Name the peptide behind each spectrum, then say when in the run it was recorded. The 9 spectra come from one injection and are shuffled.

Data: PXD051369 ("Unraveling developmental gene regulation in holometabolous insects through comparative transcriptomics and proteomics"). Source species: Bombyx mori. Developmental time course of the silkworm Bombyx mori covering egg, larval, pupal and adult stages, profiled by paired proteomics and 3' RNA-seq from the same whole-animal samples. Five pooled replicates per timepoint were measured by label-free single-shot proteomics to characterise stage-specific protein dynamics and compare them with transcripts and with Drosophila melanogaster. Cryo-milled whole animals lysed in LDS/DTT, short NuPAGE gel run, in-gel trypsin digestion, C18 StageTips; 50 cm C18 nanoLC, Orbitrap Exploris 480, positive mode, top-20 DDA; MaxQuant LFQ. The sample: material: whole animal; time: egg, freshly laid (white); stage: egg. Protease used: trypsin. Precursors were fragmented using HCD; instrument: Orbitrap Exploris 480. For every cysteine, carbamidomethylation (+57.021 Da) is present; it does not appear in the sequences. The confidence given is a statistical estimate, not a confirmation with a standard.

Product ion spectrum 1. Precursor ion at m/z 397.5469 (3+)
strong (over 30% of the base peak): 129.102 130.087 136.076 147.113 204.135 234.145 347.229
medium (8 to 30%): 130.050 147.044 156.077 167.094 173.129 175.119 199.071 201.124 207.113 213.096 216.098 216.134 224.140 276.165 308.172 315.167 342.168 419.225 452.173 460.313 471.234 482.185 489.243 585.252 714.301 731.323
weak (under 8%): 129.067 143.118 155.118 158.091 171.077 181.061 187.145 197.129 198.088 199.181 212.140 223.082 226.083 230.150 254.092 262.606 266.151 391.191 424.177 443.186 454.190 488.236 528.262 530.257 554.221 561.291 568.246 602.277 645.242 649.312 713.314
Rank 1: KTEENEILSK
P(correct): 0.99
What each peak is: {"y1-H2O+": 129.102, "y2+": 234.145, "y1+": 147.113, "y3+": 347.229, "y1-NH3+": 130.087, "b3-NH3+": 342.168, "b6-NH3+": 714.301, "y2-H2O+": 216.134, "y4+": 460.313, "b6+": 731.323, "b5-NH3+": 585.252, "b4+": 488.236, "b2+": 230.150, "b6-H2O+": 713.314, "b2-H2O+": 212.140, "b5+": 602.277}
Elution time: 33.6 minutes

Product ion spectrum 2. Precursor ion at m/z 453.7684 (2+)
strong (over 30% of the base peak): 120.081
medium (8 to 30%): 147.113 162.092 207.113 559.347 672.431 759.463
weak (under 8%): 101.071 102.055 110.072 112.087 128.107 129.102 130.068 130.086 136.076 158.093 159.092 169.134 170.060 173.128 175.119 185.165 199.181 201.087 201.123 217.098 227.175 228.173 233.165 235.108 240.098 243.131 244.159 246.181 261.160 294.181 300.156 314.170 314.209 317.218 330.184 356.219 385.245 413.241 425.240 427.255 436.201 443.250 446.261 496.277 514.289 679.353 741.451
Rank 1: FSLLEAVK
P(correct): 0.99
What each peak is: {"imm(F)": 120.081, "a2+": 207.113, "y7+": 759.463, "y6+": 672.431, "y5+": 559.347, "y1+": 147.113, "int LEA": 314.170, "y4+": 446.261, "y3+": 317.218, "y1-H2O+": 129.102, "b2+": 235.108, "y1-NH3+": 130.086, "y2+": 246.181, "int LL": 227.175, "int LL-CO": 199.181, "int LLEA": 427.255, "int SL": 201.123, "int SL-CO": 173.128, "b2-H2O+": 217.098, "int LEAV": 413.241, "int SLLE": 443.250, "b3-H2O+": 330.184, "int LLE": 356.219, "int EA": 201.087, "imm(E)": 102.055, "y2-H2O+": 228.173, "int SLL": 314.209, "int EAV": 300.156, "y7-H2O+": 741.451}
Elution time: 91.4 minutes

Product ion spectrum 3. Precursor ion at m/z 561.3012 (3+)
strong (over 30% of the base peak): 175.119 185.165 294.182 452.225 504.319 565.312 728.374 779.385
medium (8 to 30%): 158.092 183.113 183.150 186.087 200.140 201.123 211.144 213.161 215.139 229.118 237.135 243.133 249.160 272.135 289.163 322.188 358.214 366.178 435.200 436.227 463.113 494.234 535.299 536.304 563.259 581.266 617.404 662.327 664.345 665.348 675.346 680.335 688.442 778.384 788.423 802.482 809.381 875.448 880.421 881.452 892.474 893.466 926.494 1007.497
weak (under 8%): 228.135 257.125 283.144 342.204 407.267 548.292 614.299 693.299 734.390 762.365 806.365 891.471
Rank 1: VHEQSVEANAIPLFK
P(correct): 0.99
What each peak is: {"y4+": 504.319, "y2+": 294.182, "b5+": 581.266, "b5-H2O+": 563.259, "b7+": 809.381, "b2+": 237.135, "b3+": 366.178, "b6+": 680.335, "b6-H2O+": 662.327, "y5+": 617.404, "b4+": 494.234, "int PLF": 358.214, "b8+": 880.421, "y6+": 688.442, "y7+": 802.482, "y3+": 407.267, "int ANA": 257.125}
Probably mixed in: LDLNEVNFR (2+, m/z 560.29): y1+ 175.119, b2+ 229.118, y2+ 322.188, b3+ 342.204, y4+ 535.299, y5+ 664.345, y6+ 778.384, y7+ 891.471
Elution time: 81.5 minutes

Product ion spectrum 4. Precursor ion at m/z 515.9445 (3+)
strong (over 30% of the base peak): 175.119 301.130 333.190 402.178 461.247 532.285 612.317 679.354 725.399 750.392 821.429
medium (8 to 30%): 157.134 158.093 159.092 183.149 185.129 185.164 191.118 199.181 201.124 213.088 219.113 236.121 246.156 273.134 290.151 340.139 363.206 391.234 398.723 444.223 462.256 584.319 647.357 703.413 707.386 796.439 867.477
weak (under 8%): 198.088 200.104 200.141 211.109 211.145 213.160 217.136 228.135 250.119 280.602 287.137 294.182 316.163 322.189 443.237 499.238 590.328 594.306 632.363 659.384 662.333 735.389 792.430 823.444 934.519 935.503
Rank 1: HYTPLLAAFAQSAR
P(correct): 0.99
What each peak is: {"y5+": 532.285, "b5+": 612.317, "y6+": 679.354, "y7+": 750.392, "y8+": 821.429, "y4+": 461.247, "y1+": 175.119, "b6+": 725.399, "b3+": 402.178, "b2+": 301.130, "y3+": 333.190, "int AF-CO": 191.118, "b8+": 867.477, "int AF": 219.113, "b7+": 796.439, "y1-NH3+": 158.093, "y4-NH3+": 444.223, "b7++": 398.723, "a2+": 273.134, "b6++": 363.206, "int PL-CO": 183.149, "b6-H2O+": 707.386, "int LA": 185.129, "a5+": 584.319, "y2+": 246.156, "int LA-CO": 157.134, "int AAF": 290.151, "y9+": 934.519, "b5-H2O+": 594.306, "int PL": 211.145, "y3-NH3+": 316.163, "y4-H2O+": 443.237, "int AQ": 200.104, "int AQS": 287.137, "b4++": 250.119, "y6-NH3+": 662.333}
Elution time: 91.7 minutes

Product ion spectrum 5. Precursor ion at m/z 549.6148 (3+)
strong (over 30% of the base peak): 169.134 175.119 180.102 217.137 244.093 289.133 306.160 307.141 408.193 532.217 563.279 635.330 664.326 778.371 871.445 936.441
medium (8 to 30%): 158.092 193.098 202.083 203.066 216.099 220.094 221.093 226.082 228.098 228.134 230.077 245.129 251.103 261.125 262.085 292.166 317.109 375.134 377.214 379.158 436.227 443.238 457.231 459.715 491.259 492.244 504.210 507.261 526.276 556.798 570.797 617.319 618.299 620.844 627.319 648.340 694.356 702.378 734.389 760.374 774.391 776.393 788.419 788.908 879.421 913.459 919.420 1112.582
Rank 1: AGDYKIQHVQVTCK
P(correct): 0.99
What each peak is: {"b3+": 244.093, "y7+": 871.445, "y3+": 408.193, "y2+": 307.141, "y2-H2O+": 289.133, "y6+": 734.389, "y4+": 507.261, "b7+": 776.393, "y7++": 436.227, "y5-NH3+": 618.299, "b8++": 457.231, "y10++": 620.844, "a3+": 216.099, "y4-H2O++": 245.129, "y11++": 702.378, "y9++": 556.798, "b8+": 913.459, "b3-H2O+": 226.082, "y9+": 1112.582, "b6+": 648.340, "b10++": 570.797, "y8-H2O++": 491.259}
Elution time: 40.5 minutes

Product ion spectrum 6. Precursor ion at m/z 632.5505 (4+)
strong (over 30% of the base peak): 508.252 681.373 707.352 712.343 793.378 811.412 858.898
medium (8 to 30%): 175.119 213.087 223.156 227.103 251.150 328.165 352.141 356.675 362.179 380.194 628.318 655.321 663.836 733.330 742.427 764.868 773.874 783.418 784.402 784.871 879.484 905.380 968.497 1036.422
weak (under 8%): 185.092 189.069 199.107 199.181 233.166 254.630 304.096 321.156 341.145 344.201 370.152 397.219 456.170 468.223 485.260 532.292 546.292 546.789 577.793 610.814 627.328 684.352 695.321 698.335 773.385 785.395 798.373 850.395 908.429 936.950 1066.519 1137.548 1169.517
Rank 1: HLEQFGVMGDSATAMRDPVFYR
P(correct): 0.99
What each peak is: {"y14++": 793.378, "y5+": 681.373, "b6+": 712.343, "y15++": 858.898, "b7+": 811.412, "b4+": 508.252, "y12++": 707.352, "y1+": 175.119, "b2+": 251.150, "y13++": 764.868, "y10++": 628.318, "a7+": 783.418, "a2+": 223.156, "y11++": 663.836, "b6++": 356.675, "b5+": 655.321, "b5++": 328.165, "b3-H2O+": 362.179, "b3+": 380.194, "int DP": 213.087, "a6+": 684.352, "y2-NH3+": 321.156, "int MGD": 304.096, "y16++": 908.429, "int DP-CO": 185.092, "y3-NH3+": 468.223, "b6-NH3+": 695.321, "int MG": 189.069, "y9-NH3+": 1137.548, "y9++": 577.793, "a5+": 627.328, "b4++": 254.630, "y17++": 936.950, "y8-NH3+": 1066.519}
Elution time: 89.8 minutes

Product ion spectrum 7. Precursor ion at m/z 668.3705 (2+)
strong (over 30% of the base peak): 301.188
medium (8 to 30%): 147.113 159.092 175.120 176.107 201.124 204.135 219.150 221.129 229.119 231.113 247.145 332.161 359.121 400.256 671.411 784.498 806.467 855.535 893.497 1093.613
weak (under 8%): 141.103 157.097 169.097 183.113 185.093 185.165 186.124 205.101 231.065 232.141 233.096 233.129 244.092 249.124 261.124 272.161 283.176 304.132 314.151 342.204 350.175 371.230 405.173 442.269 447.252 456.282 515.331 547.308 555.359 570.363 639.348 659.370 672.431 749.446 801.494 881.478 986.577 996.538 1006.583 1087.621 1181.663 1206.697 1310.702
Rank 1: FTTMAITGLVPGK
P(correct): 0.99
What each peak is: {"y3+": 301.188, "b3-H2O+": 332.161, "a2+": 221.129, "b2-H2O+": 231.113, "y2+": 204.135, "y7+": 671.411, "y1+": 147.113, "y9+": 855.535, "y4+": 400.256, "y8+": 784.498, "int TM-CO": 205.101, "b2+": 249.124, "int ITG": 272.161, "int TMA": 304.132, "int TM": 233.096, "y2-H2O+": 186.124, "y6+": 570.363, "int TGLV": 371.230, "y3-H2O+": 283.176, "b3+": 350.175, "p-H2O++": 659.370, "y10+": 986.577, "y11+": 1087.621}
Probably mixed in: IDLVDDQISLSGPHGIIGR (3+, m/z 669.03): y1+ 175.120, b2+ 229.119, y2+ 232.141, b3+ 342.204, y5+ 515.331, y7+ 749.446, y8+ 806.467, y9+ 893.497, y10+ 1006.583, y11+ 1093.613, y12+ 1206.697
Elution time: 97.8 minutes

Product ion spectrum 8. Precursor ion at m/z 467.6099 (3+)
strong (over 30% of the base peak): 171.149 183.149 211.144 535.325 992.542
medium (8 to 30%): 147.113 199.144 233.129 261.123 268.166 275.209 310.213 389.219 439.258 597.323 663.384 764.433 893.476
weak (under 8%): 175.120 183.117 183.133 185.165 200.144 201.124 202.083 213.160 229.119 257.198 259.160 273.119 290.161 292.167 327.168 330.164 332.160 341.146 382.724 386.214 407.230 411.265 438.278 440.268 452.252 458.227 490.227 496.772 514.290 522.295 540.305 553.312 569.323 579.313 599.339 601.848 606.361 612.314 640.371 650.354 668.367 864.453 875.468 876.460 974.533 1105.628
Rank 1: VVPIVETGAPYKK
P(correct): 0.99
What each peak is: {"int PI-CO": 183.149, "a2+": 171.149, "int PI": 211.144, "y4+": 535.325, "y9+": 992.542, "b2+": 199.144, "y8+": 893.476, "y7+": 764.433, "y4++": 268.166, "int PYK": 389.219, "y2+": 275.209, "int VPI": 310.213, "y6+": 663.384, "int PY-CO": 233.129, "int PIVETG": 597.323, "int PY": 261.123, "y1+": 147.113, "int PIVE": 439.258, "y10+": 1105.628, "int VE": 229.119, "int YK": 292.167, "y5+": 606.361, "int IV-CO": 185.165, "y8-H2O+": 875.468, "y9++": 496.772, "y11++": 601.848, "int VE-CO": 201.124, "int IV": 213.160, "int PIVET": 540.305, "y2-H2O+": 257.198, "y9-H2O+": 974.533, "int TGAP": 327.168, "y10++": 553.312, "int APY": 332.160, "y7++": 382.724}
Elution time: 59.9 minutes

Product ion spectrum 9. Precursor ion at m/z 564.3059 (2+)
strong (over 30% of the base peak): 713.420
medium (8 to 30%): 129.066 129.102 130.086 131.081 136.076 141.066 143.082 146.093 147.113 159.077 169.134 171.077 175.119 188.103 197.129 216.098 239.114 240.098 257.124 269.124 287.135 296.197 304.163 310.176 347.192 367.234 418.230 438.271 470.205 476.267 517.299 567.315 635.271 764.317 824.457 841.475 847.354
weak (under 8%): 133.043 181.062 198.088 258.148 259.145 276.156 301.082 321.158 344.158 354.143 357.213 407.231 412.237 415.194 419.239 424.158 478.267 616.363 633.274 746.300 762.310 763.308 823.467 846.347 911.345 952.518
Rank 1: ASQQPVVAAEK
P(correct): 0.99
What each peak is: {"y7+": 713.420, "y4+": 418.230, "y1+": 147.113, "y1-H2O+": 129.102, "y5+": 517.299, "int SQ": 216.098, "y8-NH3+": 824.457, "int QQ": 257.124, "b3-H2O+": 269.124, "int PV-CO": 169.134, "y3+": 347.192, "b2+": 159.077, "int SQ-CO": 188.103, "int PVVA": 367.234, "a2+": 131.081, "y1-NH3+": 130.086, "int PVVAAE": 567.315, "int AA": 143.082, "int PVVAA": 438.271, "int PV": 197.129, "y8+": 841.475, "y9-H2O++": 476.267, "b2-H2O+": 141.066, "int PVV": 296.197, "b3+": 287.135, "y7++": 357.213, "y8-H2O+": 823.467, "y6+": 616.363, "int SQ-H2O": 198.088, "b4+": 415.194, "y2+": 276.156, "y9-NH3+": 952.518, "y2-H2O+": 258.148, "int SQQ": 344.158, "y8-H2O++": 412.237}
Elution time: 32.6 minutes